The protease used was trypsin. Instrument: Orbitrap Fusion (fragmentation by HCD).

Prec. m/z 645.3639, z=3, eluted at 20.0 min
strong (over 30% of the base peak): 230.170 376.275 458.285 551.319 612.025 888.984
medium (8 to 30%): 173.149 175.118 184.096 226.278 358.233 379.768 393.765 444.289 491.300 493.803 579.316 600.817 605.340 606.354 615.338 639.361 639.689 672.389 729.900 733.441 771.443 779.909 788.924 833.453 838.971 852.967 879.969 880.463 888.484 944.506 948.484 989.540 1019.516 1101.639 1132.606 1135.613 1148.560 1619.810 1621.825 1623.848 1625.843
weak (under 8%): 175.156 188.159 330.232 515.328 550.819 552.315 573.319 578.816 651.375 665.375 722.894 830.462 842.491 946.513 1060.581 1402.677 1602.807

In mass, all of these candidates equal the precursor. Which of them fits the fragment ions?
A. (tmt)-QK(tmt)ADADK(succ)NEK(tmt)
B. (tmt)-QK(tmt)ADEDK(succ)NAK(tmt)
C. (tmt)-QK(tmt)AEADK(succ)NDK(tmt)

Select C ((tmt)-QK(tmt)AEADK(succ)NDK(tmt)).

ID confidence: 90%
Interpreted peaks:
- tag ion, 230.17
- a1, 330.23
- b1, 358.23
- y1, 376.28
- b3^2, 393.77
- b4^2, 458.29
- y2, 491.30
- b5^2, 493.80
- b6^2, 551.32
- y3, 605.34
- parent-H2O^3, 639.36
- parent-NH3^3, 639.69
- b7^2, 665.38
- b9^2, 779.91
- y9^2, 788.92
- y4, 833.45
- y5, 948.48
- y6, 1019.52
- b6, 1101.64
- y7, 1148.56